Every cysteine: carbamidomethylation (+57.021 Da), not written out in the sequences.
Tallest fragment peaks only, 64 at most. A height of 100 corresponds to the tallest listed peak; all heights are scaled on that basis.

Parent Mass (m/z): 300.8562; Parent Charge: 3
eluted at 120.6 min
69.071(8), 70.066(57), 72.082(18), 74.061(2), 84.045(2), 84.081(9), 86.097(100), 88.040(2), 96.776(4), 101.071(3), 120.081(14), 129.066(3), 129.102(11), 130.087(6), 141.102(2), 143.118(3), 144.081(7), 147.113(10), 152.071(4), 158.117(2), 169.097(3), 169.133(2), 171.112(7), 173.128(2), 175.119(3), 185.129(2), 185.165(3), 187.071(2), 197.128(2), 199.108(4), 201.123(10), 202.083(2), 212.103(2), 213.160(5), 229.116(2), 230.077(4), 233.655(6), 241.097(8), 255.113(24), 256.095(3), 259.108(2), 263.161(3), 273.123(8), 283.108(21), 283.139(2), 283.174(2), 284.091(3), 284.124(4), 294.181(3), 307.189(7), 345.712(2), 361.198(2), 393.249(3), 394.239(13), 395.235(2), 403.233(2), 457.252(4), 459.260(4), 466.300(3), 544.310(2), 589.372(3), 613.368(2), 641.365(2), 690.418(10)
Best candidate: LPTLTTVR, medium
Peak identities:
69.071(8) ?, 70.066(57) imm P, 72.082(18) imm V, 74.061(2) imm T, 84.045(2) ?, 84.081(9) ?, 86.097(100) imm L/I, 88.040(2) ?, 96.776(4) ?, 101.071(3) ?, 120.081(14) ?, 129.066(3) ?, 129.102(11) ?, 130.087(6) ?, 141.102(2) ?, 143.118(3) ?, 144.081(7) ?, 147.113(10) ?, 152.071(4) ?, 158.117(2) ?, 169.097(3) ?, 169.133(2) ?, 171.112(7) internal PT-CO, 173.128(2) internal TV-CO, 175.119(3) y1, 185.129(2) ?, 185.165(3) ?, 187.071(2) ?, 197.128(2) y5+++, 199.108(4) internal PT, 201.123(10) internal TV, 202.083(2) ?, 212.103(2) ?, 213.160(5) ?, 229.116(2) ?, 230.077(4) ?, 233.655(6) ?, 241.097(8) ?, 255.113(24) ?, 256.095(3) ?, 259.108(2) ?, 263.161(3) y7+++, 273.123(8) ?, 283.108(21) ?, 283.139(2) ?, 283.174(2) ?, 284.091(3) ?, 284.124(4) ?, 294.181(3) b3-H2O, 307.189(7) ?, 345.712(2) y6++, 361.198(2) ?, 393.249(3) ?, 394.239(13) y7++, 395.235(2) ?, 403.233(2) ?, 457.252(4) ?, 459.260(4) y4-NH3, 466.300(3) ?, 544.310(2) ?, 589.372(3) y5, 613.368(2) ?, 641.365(2) ?, 690.418(10) y6

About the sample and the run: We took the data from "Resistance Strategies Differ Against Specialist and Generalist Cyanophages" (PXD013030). Sample conditions: organism: Synechococcus; treatment: cyanophage infection. For digestion, trypsin was used. Spectra were recorded on Q Exactive using HCD fragmentation.